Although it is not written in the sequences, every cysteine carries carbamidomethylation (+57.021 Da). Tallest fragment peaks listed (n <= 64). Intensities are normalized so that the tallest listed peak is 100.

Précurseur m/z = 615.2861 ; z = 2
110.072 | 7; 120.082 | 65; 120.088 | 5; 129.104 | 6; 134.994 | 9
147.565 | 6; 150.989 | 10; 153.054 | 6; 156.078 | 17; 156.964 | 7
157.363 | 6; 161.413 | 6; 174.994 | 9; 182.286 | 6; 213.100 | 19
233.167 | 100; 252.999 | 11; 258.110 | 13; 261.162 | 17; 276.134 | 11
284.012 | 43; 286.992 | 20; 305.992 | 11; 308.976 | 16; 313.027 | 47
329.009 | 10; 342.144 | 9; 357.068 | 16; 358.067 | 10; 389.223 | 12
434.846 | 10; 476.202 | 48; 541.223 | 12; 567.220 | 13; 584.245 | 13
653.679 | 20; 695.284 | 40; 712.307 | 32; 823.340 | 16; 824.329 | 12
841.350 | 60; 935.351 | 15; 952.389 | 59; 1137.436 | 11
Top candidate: LFQEQQNEGH (99%)
Formula: C52H76N16O19 | Error: +8.4 ppm | Backbone bonds with an ion: 7 of 9 | Organism: Homo sapiens | Order not shown by the fragments: L1-F2, Q6-N7
Interpreted peaks:
156.078  y1
213.100  y2
342.144  y3
584.245  y5
712.307  y6
841.350  y7
261.162  b2
389.223  b3
567.220  y5-NH3
695.284  y6-NH3
823.340  y7-H2O
824.329  y7-NH3
952.389  y8-NH3
476.202  y8-H2O^2
233.167  a2
258.110  internal QE
276.134  internal FQ
110.072  imm. H
120.082  imm. F

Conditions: Derived from Homo sapiens. Fragmentation used: HCD.